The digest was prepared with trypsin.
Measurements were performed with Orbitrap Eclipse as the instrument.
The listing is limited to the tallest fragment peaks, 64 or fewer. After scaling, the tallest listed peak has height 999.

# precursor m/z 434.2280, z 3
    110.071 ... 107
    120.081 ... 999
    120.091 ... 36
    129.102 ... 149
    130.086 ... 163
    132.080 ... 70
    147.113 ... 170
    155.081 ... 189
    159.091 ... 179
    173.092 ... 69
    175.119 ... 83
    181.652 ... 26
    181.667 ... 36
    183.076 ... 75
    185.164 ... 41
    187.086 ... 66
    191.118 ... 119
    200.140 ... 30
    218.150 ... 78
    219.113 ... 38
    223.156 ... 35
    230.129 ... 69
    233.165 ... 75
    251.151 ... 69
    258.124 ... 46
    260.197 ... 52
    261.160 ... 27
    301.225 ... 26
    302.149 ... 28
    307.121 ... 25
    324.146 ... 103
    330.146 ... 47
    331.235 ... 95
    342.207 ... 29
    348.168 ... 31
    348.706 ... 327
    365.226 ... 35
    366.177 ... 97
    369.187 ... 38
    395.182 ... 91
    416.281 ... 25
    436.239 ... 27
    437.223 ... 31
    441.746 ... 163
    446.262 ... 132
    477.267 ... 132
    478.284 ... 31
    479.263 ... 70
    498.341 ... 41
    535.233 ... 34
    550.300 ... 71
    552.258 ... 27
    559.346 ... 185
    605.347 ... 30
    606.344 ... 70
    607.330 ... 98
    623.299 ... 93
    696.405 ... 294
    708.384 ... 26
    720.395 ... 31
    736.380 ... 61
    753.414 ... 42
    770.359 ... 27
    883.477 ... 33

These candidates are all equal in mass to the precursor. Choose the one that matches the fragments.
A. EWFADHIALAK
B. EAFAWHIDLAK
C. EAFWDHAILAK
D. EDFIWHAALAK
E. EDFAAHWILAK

Answer: B
Compare the matched b and y ions: 3 for A, 9 for B, 4 for C, 3 for D and 3 for E.

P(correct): 0.99
Assignments:
  110.071 immonium H
  120.081 immonium F
  129.102 y1-H2O
  130.086 y1-NH3
  147.113 y1
  159.091 immonium W
  173.092 a2
  183.076 b2-H2O
  191.118 internal AF-CO
  200.140 y2-H2O
  218.150 y2
  219.113 internal AF
  223.156 internal HI-CO
  230.129 internal AW-CO
  251.151 internal HI
  258.124 internal AW
  324.146 internal WH
  330.146 b3-H2O
  331.235 y3
  348.706 y6 2+
  366.177 internal HID
  395.182 internal AWH
  441.746 y7 2+
  446.262 y4
  477.267 y8 2+
  479.263 internal HIDL
  552.258 internal WHID
  559.346 y5
  696.405 y6